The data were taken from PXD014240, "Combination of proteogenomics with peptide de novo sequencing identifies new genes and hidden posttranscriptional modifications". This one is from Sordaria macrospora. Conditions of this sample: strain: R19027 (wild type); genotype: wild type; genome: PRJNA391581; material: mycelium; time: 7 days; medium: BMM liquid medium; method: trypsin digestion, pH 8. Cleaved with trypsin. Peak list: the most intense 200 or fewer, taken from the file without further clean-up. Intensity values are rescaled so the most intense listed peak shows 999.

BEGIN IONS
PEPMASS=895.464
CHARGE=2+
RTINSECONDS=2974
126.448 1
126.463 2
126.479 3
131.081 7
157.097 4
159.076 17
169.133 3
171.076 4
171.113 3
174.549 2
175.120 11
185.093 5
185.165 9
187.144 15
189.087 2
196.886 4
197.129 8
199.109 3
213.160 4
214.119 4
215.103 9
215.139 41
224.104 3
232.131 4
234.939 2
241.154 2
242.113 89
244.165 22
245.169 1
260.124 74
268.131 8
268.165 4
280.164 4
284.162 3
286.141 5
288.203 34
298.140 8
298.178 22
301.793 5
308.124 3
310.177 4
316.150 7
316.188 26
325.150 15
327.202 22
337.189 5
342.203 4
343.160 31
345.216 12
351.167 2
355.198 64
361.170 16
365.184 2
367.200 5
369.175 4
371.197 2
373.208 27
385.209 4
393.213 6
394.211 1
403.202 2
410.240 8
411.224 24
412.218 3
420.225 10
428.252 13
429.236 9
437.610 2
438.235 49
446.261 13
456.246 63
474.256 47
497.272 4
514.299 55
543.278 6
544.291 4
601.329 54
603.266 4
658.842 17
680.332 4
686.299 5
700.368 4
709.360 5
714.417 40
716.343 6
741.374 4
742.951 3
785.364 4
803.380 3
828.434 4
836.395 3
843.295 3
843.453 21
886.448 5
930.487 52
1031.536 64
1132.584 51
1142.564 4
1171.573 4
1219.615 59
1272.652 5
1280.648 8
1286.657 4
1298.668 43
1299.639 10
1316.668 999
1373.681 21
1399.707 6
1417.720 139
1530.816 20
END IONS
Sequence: SATLTPSTTSELSPEIR, probability 99%
Mods: none | Elemental formula: C75H128N20O30 | Calculated mass: 1788.9105 Da | Share of listed intensity explained: 84% | Cleavages seen: 15 of 16 | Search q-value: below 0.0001 | Source protein: GRIP domain-containing protein (SMACR_06837, A0A8S8ZL06) | Location: 144-160
Fragment assignments:
a2: 131.081
int. PS-CO: 157.097
b2: 159.076
int. ST-H2O: 171.076
int. TP-CO: 171.113
y1: 175.120
int. PS: 185.093
int. TL-CO: 187.144
int. ST: 189.087
int. TL-H2O: 197.129
int. TP: 199.109
int. TL: 215.139
a3: 232.131
b3-H2O: 242.113
b3: 260.124
int. TPS-H2O: 268.131
int. LSP-H2O: 280.164
int. TPS: 286.141
y2: 288.203
int. LSP: 298.178
int. TLT: 316.188
a4: 345.216
b4-H2O: 355.198
b4: 373.208
a5: 446.261
b5-H2O: 456.246
b5: 474.256
y4-NH3: 497.272
y4: 514.299
y5: 601.329
int. PSTTSE: 603.266
y12 2+: 658.842
y13 2+: 709.360
y6: 714.417
b8-H2O: 741.374
y7: 843.453
y8: 930.487
y9: 1031.536
y10: 1132.584
y11: 1219.615
y12-H2O: 1298.668
y12-NH3: 1299.639
y12: 1316.668
b14: 1373.681
y13-H2O: 1399.707
y13: 1417.720